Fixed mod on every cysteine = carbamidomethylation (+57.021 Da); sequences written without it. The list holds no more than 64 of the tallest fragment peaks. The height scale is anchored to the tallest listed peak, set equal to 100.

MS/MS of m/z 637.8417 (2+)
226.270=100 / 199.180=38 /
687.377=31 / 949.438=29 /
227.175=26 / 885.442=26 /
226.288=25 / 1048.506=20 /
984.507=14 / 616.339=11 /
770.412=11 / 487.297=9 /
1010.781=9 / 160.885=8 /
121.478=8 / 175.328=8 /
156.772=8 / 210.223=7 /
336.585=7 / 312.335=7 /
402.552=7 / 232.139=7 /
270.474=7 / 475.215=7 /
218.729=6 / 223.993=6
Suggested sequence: LLVDM(+15.99)AEAAIGR, 0.99
Monoisotopic mass: 1273.6700 Da
Mass error: -0.9 ppm
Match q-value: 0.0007
Stretches of unproven order: D4-M5, A8-I10, G11-R12
Fragment matches: 199.180 -> a2, 687.377 -> y7, 949.438 -> y9, 227.175 -> b2, 885.442 -> y9-CH4SO, 1048.506 -> y10, 984.507 -> y10-CH4SO, 616.339 -> y6, 770.412 -> y8-CH4SO, 487.297 -> y5, 232.139 -> y2

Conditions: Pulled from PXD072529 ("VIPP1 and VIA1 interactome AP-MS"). Organisms in this study: Synechocystis sp. PCC 6803 and Chlamydomonas reinhardtii. Experimental condition: extract: co-immunoprecipitation eluate, in-gel trypsin digest. The protease used was trypsin. The data were collected using HCD fragmentation.